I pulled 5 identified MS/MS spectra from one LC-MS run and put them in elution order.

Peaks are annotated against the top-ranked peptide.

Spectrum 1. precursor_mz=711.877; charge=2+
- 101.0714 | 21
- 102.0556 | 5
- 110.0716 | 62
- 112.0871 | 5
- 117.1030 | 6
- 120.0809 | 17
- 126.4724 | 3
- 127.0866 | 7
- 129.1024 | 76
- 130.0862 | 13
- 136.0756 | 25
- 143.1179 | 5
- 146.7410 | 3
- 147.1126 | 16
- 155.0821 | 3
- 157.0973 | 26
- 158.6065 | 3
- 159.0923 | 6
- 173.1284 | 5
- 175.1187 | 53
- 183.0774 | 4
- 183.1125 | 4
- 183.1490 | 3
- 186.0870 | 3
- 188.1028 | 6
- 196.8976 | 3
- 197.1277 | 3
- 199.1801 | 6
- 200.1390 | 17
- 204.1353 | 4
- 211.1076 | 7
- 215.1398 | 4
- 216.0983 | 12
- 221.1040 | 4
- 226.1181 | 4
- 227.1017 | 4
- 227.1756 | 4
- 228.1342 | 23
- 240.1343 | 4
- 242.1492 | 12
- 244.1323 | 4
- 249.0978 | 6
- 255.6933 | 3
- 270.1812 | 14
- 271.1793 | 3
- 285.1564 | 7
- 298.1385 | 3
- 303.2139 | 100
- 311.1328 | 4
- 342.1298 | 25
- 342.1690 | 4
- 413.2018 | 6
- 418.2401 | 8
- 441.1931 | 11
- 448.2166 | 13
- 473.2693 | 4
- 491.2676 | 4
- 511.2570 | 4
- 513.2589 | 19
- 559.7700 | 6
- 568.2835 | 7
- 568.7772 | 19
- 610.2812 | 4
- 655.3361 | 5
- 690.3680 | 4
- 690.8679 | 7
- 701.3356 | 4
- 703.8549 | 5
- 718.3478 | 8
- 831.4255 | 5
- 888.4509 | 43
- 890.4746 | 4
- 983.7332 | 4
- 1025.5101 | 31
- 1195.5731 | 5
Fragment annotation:
| m/z | ion |
|---|---|
| 175.1187 | y1 +R |
| 303.2139 | y2 +K |
| 418.2401 | y3 +D |
| 718.3478 | y6 +NAD |
| 831.4255 | y7 +I |
| 888.4509 | y8 +G |
| 1025.5101 | y9 +H |
| 513.2589 | y9^2+ |
| 157.0973 | b1 +[Carbamyl]-L |
| 270.1812 | b2 +L |
| 890.4746 | b8 |
| 568.2835 | y10-H2O^2+ |
| 568.7772 | y10-NH3^2+ |
| 129.1024 | a1 |
| 186.0870 | int(NA) |
| 200.1390 | int(IN-CO) |
| 228.1342 | int(IN) |
| 242.1492 | int(LQ) |
| 285.1564 | int(GIN) |
| 101.0714 | Imm-Q |
| 110.0716 | Imm-H |
| 112.0871 | Imm-R-NH3 |
Suggested sequence: [Carbamyl]-LLQHGINADDKR, 99%
Elemental formula: C59H99N21O20; Cleavages seen: 10 of 11; Residues the ladder does not order: N7-A8

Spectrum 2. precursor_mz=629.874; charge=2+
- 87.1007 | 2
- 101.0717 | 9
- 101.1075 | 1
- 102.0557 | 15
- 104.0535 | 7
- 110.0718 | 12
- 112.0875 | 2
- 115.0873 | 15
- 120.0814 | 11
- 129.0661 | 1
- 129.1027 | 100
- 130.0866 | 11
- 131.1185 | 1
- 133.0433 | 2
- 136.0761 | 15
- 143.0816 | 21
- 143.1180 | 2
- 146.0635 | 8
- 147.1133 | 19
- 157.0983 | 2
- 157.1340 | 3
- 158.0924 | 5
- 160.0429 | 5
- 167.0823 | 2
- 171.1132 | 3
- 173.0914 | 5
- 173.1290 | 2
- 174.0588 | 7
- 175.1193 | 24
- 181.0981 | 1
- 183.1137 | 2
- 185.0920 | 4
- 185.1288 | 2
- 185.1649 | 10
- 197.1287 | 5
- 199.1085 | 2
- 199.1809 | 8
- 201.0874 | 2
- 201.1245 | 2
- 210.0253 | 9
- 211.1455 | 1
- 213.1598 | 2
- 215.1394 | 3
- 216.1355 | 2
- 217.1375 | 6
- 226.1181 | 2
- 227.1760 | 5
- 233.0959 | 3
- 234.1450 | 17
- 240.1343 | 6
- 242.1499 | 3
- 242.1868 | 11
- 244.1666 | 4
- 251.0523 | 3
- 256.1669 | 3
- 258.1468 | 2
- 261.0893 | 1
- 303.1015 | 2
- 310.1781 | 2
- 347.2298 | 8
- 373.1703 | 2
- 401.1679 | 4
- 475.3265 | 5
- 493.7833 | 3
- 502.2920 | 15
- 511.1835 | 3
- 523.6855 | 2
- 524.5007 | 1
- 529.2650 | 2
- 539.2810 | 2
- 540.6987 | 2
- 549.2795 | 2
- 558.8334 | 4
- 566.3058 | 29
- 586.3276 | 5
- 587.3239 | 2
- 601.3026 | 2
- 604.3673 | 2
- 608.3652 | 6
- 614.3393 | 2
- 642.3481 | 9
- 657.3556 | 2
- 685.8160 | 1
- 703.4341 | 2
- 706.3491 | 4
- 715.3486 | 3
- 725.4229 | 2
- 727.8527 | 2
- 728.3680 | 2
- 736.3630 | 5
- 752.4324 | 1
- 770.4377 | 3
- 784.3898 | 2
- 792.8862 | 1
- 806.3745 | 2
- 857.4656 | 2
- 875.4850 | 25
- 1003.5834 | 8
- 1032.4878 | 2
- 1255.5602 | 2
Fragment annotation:
| m/z | ion |
|---|---|
| 147.1133 | y1 +K |
| 234.1450 | y2 +S |
| 347.2298 | y3 +L |
| 475.3265 | y4 +K |
| 604.3673 | y5 +E |
| 703.4341 | y6 +V |
| 875.4850 | y8 +GD |
| 1003.5834 | y9 +K |
| 502.2920 | y9^2+ |
| 558.8334 | y10^2+ +L |
| 143.0816 | b1 +[Carbamyl]-V |
| 256.1669 | b2 +L |
| 129.1027 | y1-H2O |
| 130.0866 | y1-NH3 |
| 216.1355 | y2-H2O |
| 857.4656 | y8-H2O |
| 493.7833 | y9-NH3^2+ |
| 539.2810 | b5-NH3 |
| 115.0873 | a1 |
| 401.1679 | int(GDVE) |
| 101.1075 | Imm-K |
| 102.0557 | Imm-E |
Suggested sequence: [Carbamyl]-VLKGDVEKLSK, 99%
Elemental formula: C55H99N15O18; Cleavages seen: 9 of 10; Residues the ladder does not order: G4-D5

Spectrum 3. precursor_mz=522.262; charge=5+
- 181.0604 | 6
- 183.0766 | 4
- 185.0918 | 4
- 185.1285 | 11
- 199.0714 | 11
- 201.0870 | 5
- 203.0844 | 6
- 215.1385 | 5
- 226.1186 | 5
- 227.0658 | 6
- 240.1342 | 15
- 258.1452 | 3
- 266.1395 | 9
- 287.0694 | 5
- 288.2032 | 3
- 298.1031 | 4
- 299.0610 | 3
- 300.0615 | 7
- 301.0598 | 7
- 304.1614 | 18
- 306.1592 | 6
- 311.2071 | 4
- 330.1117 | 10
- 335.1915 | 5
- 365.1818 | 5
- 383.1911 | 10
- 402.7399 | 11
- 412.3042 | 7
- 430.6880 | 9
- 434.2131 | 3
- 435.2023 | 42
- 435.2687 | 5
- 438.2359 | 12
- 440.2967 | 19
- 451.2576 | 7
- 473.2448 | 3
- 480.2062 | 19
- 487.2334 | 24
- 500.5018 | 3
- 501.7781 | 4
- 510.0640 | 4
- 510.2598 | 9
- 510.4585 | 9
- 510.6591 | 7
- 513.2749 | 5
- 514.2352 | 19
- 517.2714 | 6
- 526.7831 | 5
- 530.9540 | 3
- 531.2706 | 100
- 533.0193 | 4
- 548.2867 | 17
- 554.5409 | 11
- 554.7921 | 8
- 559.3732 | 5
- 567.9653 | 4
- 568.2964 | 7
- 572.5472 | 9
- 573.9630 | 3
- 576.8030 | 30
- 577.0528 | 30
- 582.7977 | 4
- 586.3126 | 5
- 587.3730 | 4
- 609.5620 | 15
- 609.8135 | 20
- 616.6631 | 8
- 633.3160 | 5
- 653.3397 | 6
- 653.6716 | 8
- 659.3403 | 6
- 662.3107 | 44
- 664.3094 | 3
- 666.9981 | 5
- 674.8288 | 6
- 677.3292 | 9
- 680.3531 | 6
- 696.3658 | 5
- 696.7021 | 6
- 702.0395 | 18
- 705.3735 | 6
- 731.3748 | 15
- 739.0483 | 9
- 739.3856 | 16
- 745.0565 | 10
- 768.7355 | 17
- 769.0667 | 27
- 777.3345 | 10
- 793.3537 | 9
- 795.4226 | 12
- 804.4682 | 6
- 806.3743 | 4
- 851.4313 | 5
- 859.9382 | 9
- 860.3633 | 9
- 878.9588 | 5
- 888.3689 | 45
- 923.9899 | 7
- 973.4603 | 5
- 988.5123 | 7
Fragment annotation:
| m/z | ion |
|---|---|
| 304.1614 | y2 +ER |
| 435.2023 | y3 +M |
| 548.2867 | y4 +L |
| 677.3292 | y5 +E |
| 806.3743 | y6 +E |
| 674.8288 | y10^2+ |
| 731.3748 | y11^2+ +I |
| 795.4226 | y12^2+ +K |
| 859.9382 | y13^2+ +E |
| 923.9899 | y14^2+ +K |
| 988.5123 | y15^2+ +E |
| 659.3403 | y15^3+ |
| 702.0395 | y16^3+ +K |
| 745.0565 | y17^3+ +E |
| 768.7355 | y18^3+ +A |
| 851.4313 | y13-NH3^2+ |
| 769.0667 | y18^3+ M+1 |
Suggested sequence: [Carbamyl]-EMAEKEKEKIEREKEELMER, 99%
Elemental formula: C107H183N31O40S2; Cleavages seen: 14 of 19; Residues the ladder does not order: E1-M2, E11-K14, E19-R20

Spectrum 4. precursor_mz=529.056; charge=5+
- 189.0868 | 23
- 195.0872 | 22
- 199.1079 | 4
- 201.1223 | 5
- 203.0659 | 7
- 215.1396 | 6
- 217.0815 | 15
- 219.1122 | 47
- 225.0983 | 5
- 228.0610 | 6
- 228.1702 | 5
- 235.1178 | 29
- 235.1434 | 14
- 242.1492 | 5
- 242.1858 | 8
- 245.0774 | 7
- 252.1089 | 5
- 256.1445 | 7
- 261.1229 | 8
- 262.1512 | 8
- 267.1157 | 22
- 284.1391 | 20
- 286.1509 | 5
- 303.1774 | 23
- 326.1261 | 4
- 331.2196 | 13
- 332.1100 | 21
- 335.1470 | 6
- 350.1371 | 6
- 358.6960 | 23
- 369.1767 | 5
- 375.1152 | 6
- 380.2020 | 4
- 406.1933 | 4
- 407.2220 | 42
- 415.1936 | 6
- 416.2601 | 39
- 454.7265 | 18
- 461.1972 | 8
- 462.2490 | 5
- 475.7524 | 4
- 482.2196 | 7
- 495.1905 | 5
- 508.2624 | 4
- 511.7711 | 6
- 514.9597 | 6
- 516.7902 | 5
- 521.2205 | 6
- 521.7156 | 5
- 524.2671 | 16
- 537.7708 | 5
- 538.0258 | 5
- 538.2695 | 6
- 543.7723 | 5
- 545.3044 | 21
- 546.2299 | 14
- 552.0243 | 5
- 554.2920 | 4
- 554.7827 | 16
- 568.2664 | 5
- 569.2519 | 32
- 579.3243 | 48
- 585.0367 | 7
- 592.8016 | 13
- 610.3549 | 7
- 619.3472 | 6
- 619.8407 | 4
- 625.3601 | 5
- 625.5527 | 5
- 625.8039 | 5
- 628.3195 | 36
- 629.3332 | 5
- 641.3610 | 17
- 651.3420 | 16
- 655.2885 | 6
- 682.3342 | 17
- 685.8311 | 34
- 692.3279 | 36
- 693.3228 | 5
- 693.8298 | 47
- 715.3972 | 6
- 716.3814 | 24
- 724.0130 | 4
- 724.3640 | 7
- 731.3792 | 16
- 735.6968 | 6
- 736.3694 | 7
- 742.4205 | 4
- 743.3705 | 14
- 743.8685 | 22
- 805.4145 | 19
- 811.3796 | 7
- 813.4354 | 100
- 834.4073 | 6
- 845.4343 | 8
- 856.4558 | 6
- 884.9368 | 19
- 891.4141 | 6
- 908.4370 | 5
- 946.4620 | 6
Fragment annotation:
| m/z | ion |
|---|---|
| 303.1774 | y3 +AGR |
| 416.2601 | y4 +L |
| 579.3243 | y5 +Y |
| 716.3814 | y6 +H |
| 358.6960 | y6^2+ |
| 813.4354 | y7 +P |
| 407.2220 | y7^2+ |
| 475.7524 | y8^2+ +H |
| 592.8016 | y10^2+ +FS |
| 693.8298 | y12^2+ +SD |
| 743.3705 | y13^2+ +V |
| 884.9368 | y15^2+ +PW |
| 735.6968 | y20^3+ |
| 286.1509 | y3-NH3 |
| 242.1492 | int(LAG) |
| 252.1089 | int(GHG) |
| 326.1261 | int(MGH) |
| 350.1371 | int(SDF) |
| 380.2020 | int(HGGK) |
| 743.8685 | y13^2+ M+1 |
Suggested sequence: [Carbamyl]-VYMGHGGKPWVSDFSHPHYLAGR, 99%
Elemental formula: C121H169N35O31S; Cleavages seen: 11 of 22; Residues the ladder does not order: V1-M3, G4-K8, P9-W10, S12-D13, F14-S15, A21-R23

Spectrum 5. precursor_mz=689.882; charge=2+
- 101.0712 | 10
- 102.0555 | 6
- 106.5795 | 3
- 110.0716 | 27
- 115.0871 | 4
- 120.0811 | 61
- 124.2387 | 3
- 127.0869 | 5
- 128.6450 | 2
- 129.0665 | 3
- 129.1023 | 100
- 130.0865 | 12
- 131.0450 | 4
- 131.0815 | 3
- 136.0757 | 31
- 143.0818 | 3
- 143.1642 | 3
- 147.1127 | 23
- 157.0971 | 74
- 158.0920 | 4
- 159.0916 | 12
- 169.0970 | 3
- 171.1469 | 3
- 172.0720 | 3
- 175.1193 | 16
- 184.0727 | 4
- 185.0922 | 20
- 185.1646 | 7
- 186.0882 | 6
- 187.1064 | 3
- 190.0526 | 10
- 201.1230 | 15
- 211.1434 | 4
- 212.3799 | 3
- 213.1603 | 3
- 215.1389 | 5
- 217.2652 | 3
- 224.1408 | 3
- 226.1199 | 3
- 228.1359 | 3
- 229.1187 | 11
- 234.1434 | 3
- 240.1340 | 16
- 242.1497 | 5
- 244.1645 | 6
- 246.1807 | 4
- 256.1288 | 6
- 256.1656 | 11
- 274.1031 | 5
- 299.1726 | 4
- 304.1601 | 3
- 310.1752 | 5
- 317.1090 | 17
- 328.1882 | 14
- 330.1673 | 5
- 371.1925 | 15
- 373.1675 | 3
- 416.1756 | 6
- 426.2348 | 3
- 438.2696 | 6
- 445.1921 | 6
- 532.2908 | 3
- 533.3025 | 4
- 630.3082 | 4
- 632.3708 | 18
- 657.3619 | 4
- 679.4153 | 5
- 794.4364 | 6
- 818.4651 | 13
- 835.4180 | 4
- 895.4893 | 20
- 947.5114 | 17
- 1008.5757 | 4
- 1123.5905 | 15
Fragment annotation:
| m/z | ion |
|---|---|
| 147.1127 | y1 +K |
| 310.1752 | y2 +Y |
| 438.2696 | y3 +K |
| 679.4153 | y5 +IQ |
| 794.4364 | y6 +D |
| 895.4893 | y7 +T |
| 1008.5757 | y8 +I |
| 1123.5905 | y9 +D |
| 157.0971 | b1 +[Carbamyl]-L |
| 256.1656 | b2 +V |
| 371.1925 | b3 +D |
| 130.0865 | y1-NH3 |
| 129.1023 | a1 |
| 201.1230 | int(DI-CO) |
| 215.1389 | int(IT) |
| 229.1187 | int(DI) |
| 242.1497 | int(IQ) |
| 328.1882 | int(VDI) |
| 330.1673 | int(DIT) |
| 445.1921 | int(DITD) |
| 101.0712 | Imm-Q |
| 136.0757 | Imm-Y |
Suggested sequence: [Carbamyl]-LVDITDIQKYK, 99%
Elemental formula: C62H103N15O20; Cleavages seen: 9 of 10; Residues the ladder does not order: I7-Q8

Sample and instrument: The sample originates from Homo sapiens. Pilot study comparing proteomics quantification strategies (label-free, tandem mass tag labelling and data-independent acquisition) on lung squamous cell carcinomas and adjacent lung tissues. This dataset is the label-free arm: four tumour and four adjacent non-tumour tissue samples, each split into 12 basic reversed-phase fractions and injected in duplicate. Sample conditions: material: lung tissue; clinical group: lung squamous cell carcinoma tumor; method: label-free LC-MS/MS, Q Exactive, basic reversed-phase fractionation; fraction: bRPLC fraction 01. The protein sample was treated with trypsin for digestion. Fragment ions were generated by HCD.